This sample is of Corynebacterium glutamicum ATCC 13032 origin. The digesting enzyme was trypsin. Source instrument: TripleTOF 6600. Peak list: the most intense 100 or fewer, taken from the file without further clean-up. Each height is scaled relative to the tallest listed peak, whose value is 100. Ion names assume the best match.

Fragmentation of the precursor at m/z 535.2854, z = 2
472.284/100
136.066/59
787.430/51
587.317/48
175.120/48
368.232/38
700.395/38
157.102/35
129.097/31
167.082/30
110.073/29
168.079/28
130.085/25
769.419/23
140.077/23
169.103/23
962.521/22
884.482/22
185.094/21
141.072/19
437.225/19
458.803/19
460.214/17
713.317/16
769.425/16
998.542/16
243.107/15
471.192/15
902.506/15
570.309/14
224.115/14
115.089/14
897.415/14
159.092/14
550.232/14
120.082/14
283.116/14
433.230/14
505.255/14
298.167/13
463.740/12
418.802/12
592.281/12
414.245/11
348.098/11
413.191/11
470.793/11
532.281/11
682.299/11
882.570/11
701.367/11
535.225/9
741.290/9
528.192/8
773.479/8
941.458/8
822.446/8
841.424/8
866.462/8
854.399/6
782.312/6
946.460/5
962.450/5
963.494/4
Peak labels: {"175.12": "y1 +R", "472.28": "y4 +SPI", "587.32": "y5 +D", "700.40": "y6 +L", "787.43": "y7 +S", "884.48": "y8 +P", "368.23": "y3-NH3", "769.42": "y7-H2O", "866.46": "y8-H2O", "168.08": "b2-H2O"}
Hits:
- QGPSLDSPIR: almost certain
Chemical formula: C45H76N14O16
Backbone bonds with an ion: 6 of 9
Neutral mass: 1068.556 Da